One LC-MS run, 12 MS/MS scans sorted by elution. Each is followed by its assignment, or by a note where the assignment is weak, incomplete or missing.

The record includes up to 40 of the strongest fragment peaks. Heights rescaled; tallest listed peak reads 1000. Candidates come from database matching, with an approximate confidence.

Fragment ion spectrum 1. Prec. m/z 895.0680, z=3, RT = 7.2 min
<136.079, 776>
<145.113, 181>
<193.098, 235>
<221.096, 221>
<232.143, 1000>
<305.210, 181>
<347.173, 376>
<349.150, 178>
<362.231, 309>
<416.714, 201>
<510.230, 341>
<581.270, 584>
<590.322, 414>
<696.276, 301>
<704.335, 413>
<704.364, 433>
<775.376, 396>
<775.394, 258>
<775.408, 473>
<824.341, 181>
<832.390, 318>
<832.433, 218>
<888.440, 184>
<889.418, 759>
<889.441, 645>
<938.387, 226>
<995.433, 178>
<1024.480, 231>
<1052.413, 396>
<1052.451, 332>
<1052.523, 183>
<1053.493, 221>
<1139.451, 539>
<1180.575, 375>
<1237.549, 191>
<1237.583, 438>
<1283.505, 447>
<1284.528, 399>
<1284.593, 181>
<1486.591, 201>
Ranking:
1. [+304.2054]-GGGGGGGAGGYQGYGSSGGNQN[+0.9840]AYDGR	0.90
Molecular formula: C102[13C]7H159N36[15N]O43
Taxon: Arachis hypogaea
Peaks accounted for:
mz,ion
232.14,y2
347.17,y3
349.15,int. GYQ
362.23,b1
510.23,y4
581.27,y5
590.32,b5
704.36,b7
775.39,b8
824.34,y7
832.43,b9
889.44,b10
938.39,y8
995.43,y9
1052.45,y10
1052.52,b11
1139.45,y11
1180.58,b12
1237.58,b13
1283.51,y13
1486.59,y15-NH3

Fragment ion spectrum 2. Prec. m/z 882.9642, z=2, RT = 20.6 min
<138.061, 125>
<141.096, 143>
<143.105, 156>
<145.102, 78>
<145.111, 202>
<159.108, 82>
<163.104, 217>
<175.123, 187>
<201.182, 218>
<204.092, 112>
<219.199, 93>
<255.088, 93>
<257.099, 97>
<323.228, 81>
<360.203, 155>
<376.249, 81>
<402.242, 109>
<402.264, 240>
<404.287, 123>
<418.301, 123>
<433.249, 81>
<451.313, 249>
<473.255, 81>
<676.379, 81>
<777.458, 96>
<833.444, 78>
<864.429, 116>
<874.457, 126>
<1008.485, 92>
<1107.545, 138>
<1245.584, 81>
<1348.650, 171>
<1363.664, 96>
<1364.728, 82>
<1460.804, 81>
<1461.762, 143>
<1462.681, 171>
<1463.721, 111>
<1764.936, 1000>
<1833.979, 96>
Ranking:
1. [+304.2054]-LTDDDITAVNNLR with an M+1 precursor	0.25
2. [+304.2054]-LTDDDITAVN[+0.9840]NLR	0.20
Peaks accounted for (top candidate):
mz,ion
402.24,y3
418.30,b1
864.43,b5
1245.58,y11

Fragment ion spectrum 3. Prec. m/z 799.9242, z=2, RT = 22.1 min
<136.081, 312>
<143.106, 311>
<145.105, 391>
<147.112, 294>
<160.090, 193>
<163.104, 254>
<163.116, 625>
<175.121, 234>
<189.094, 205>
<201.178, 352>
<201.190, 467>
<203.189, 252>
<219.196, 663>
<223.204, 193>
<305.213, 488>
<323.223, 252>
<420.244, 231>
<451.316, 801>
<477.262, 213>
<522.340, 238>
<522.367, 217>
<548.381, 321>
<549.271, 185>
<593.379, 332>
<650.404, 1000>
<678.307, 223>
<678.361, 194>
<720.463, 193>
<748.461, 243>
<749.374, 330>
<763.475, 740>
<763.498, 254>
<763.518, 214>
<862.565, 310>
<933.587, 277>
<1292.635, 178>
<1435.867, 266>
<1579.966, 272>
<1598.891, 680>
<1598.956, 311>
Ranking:
1. FDMGGSAAVLGAAK[+304.2054]	0.90
Molecular formula: C63[13C]7H115N18[15N]O21S
Peaks accounted for:
mz,ion
305.21,whole tag
451.32,y1
650.40,y4
763.50,y5
862.57,y6
933.59,y7

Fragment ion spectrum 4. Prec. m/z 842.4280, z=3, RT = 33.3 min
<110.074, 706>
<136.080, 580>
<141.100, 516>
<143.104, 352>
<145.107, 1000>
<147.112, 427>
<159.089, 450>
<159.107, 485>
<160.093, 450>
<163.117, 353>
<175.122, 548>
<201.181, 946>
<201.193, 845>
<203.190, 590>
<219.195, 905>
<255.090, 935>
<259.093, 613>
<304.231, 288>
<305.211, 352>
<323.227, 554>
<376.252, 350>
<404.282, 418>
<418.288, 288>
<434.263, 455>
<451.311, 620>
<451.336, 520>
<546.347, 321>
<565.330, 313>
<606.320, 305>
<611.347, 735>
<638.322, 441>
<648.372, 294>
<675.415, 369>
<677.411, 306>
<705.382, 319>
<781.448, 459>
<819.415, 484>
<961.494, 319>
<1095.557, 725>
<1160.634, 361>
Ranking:
1. [+304.2054]-VWN[+0.9840]NYIC[+57.0215]EVSSSGIC[+57.0215]K[+304.2054]	0.80
Peaks accounted for:
mz,ion
159.09,imm W
305.21,whole tag
404.28,b1
451.31,y1
611.35,y2
705.38,b3
781.45,y4
819.42,b4
1095.56,b6

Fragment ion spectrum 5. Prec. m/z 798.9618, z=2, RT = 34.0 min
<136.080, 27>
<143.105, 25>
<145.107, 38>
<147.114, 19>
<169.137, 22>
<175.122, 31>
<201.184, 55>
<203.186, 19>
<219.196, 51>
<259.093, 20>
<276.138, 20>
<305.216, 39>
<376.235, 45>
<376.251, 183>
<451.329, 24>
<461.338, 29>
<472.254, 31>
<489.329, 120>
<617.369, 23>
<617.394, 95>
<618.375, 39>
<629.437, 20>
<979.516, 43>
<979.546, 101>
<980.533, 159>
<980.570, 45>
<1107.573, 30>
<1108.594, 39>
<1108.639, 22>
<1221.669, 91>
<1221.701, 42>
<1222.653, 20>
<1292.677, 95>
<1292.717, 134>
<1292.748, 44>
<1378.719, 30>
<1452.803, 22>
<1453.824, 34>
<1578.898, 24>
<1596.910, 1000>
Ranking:
1. [+304.2054]-ALQPVFQ[+0.9840]IYGR	0.35
Peaks accounted for:
mz,ion
175.12,y1
305.22,whole tag
376.25,b1
461.34,a2
472.25,int. QPVF
489.33,b2
617.39,b3
980.53,y8
1108.59,y9
1221.67,y10
1596.91,parent

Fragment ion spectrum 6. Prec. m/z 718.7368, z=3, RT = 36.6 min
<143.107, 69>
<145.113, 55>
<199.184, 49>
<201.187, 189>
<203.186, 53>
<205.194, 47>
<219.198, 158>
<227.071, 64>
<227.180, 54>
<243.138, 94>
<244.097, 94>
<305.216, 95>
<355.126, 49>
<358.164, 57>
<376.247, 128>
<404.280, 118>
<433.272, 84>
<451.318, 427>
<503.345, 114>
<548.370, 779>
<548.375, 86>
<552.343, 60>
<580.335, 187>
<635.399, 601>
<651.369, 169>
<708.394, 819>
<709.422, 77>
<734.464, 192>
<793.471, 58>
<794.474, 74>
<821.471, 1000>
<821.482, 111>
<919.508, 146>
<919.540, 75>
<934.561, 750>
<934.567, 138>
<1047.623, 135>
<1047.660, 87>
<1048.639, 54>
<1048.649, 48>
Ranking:
1. [+304.2054]-AGFAGILLEDQVSPK[+304.2054] with an M+1 precursor	0.70
2. [+304.2054]-AGFAGILLEDQ[+0.9840]VSPK[+304.2054]	0.15
Taxon: Arachis hypogaea
Peaks accounted for (top candidate):
mz,ion
376.25,b1
433.27,b2
451.32,y1
548.37,y2
552.34,a3
580.34,b3
635.40,y3
651.37,b4
708.39,b5
734.46,y4
821.48,b6
934.57,b7
1047.66,b8

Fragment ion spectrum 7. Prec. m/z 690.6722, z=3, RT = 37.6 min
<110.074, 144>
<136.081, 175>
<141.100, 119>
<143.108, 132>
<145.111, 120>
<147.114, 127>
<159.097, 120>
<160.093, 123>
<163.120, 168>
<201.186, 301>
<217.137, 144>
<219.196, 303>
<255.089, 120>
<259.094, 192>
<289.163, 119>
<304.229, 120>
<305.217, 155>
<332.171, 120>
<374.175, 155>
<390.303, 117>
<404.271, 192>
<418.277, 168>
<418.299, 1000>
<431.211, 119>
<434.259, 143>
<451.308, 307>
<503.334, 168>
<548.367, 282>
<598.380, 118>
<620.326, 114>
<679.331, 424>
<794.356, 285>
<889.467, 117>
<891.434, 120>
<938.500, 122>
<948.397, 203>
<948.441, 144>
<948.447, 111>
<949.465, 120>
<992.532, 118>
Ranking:
1. [+304.2054]-LPFEGSGEGPN[+0.9840]GFWNR with an M+1 precursor	0.60
Peaks accounted for:
mz,ion
289.16,y2
390.30,a1
418.30,b1
679.33,y5
794.36,y6
948.44,y8
992.53,b7

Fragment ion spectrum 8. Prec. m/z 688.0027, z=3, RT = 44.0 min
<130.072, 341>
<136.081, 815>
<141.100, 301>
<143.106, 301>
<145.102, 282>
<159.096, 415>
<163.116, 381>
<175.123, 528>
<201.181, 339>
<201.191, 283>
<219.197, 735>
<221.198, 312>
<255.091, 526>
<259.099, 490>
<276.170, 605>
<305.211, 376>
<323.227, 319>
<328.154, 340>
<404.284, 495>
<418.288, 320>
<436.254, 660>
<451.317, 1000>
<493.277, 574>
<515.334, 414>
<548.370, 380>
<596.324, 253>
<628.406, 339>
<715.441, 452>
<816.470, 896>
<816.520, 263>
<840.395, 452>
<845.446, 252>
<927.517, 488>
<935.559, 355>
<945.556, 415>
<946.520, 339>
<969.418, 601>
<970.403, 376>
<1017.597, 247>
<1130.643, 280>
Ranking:
1. [+304.2054]-MGMTDEFETSLQVLR with an M+1 precursor	0.55
Peaks accounted for:
mz,ion
305.21,whole tag
436.25,b1
493.28,b2
515.33,y4
596.32,a3
628.41,y5
715.44,y6
840.40,b5
927.52,y8-H2O
969.42,b6

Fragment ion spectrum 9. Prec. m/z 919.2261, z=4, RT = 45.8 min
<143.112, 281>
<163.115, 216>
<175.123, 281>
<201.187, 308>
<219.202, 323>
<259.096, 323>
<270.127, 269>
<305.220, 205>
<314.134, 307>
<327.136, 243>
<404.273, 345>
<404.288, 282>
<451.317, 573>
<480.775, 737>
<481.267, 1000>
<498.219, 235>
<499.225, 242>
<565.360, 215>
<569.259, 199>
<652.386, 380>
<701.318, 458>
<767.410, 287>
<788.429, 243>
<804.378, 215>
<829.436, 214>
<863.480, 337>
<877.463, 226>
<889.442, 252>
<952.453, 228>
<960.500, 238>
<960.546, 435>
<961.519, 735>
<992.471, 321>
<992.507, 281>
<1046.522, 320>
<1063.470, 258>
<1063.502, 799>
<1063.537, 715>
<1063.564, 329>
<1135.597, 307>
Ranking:
1. [+304.2054]-VSQNGSN[+0.9840]APGDGFAFFIAPTDTTIPPNSGGK[+304.2054]	0.55
2. [+304.2054]-VSQN[+0.9840]GSNAPGDGFAFFIAPTDTTIPPNSGGK[+304.2054]	0.30
Peaks accounted for (top candidate):
mz,ion
314.13,int. PTD
404.29,b1
451.32,y1
480.78,y7++
565.36,y3
652.39,y4
863.48,y6
877.46,b6
960.55,y7
992.51,b7
1046.52,b8-NH3
1063.54,b8

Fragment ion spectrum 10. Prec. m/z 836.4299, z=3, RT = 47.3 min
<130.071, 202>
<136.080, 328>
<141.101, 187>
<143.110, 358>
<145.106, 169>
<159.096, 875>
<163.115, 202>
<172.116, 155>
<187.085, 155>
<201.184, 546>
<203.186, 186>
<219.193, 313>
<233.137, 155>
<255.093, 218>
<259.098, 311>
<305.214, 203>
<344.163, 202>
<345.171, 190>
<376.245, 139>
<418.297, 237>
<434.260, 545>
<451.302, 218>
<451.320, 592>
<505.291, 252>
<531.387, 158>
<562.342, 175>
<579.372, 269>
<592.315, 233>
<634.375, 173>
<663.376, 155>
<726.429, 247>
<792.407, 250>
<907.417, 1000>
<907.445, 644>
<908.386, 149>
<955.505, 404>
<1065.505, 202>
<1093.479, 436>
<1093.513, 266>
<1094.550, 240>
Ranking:
1. [+304.2054]-EASAEDWINMVNDFQK[+304.2054] with an M+2 precursor	0.80
2. [+304.2054]-EASAEDWIN[+0.9840]MVNDFQK[+304.2054] with an M+1 precursor	0.20
Taxon: Arachis hypogaea
Peaks accounted for (top candidate):
mz,ion
305.21,whole tag
434.26,b1
451.32,y1
505.29,b2
562.34,y2-NH3
579.37,y2
592.32,b3
792.41,b5
907.45,b6
955.51,y5
1093.51,b7

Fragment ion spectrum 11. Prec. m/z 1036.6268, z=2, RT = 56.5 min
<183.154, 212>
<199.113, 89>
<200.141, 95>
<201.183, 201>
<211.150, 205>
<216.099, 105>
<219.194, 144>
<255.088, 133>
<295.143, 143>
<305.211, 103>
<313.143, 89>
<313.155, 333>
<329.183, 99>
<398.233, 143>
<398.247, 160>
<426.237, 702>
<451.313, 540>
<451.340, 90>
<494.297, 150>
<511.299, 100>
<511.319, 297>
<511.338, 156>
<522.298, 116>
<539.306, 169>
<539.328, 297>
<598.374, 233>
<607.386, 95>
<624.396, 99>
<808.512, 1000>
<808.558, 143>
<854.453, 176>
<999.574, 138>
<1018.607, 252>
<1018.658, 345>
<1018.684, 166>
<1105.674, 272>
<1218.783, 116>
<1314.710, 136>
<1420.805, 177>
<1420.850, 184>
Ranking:
1. LPTNILSDLSPIPLFK[+304.2054]	0.99
Molecular formula: C91[13C]7H162N21[15N]O26
Peaks accounted for:
mz,ion
216.10,int. TN
305.21,whole tag
329.18,int. TNI
426.24,b4
451.31,y1
511.32,a5
522.30,b5-NH3
539.33,b5
808.51,y4
854.45,b8
1018.66,y6
1105.67,y7
1218.78,y8
1420.85,y10

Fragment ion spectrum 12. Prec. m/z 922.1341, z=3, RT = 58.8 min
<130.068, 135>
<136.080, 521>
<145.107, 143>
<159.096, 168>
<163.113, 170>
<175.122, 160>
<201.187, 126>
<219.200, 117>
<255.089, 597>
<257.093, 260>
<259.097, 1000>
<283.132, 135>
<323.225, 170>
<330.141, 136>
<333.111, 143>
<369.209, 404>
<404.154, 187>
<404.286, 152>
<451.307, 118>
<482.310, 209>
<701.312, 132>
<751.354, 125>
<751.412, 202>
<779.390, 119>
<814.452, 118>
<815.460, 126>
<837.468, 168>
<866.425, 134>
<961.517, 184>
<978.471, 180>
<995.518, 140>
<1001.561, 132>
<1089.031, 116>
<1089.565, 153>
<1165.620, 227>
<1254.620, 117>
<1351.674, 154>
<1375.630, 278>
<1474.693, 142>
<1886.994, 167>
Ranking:
1. [+304.2054]-LM[+15.9949]ADPETGEFWGFFGGFAPLPR with an M+2 precursor	0.60
Peaks accounted for:
mz,ion
482.31,y4
814.45,y8
815.46,y8 isotope
961.52,y9
1165.62,y11
1351.67,y12

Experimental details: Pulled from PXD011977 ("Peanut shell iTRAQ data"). The sample derives from Arachis hypogaea. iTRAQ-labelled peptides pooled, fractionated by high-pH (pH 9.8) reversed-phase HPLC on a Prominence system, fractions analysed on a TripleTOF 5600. Conditions of this sample: run type: fraction series; material: shell; extract: high-pH reversed-phase peptide fraction; itraq channels: mixed treatment conditions. Digestion protease: trypsin. The spectra were recorded on TripleTOF 5600.